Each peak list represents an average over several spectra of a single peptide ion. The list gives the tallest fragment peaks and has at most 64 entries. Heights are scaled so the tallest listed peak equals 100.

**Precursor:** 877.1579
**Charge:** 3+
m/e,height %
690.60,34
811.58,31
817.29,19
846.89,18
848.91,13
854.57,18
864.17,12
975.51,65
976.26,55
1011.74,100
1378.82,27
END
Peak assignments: 811.58 [y5]; 975.51 [b16++]
Putative peptide: [+304.2054]-NIHALDPQAIPTTAAMASAK[+304.2054] (0.60)

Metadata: The material is from Arabidopsis thaliana. For these spectra the fragmentation method was CID. Fragments were measured at unit resolution, so match them within 0.5 m/z.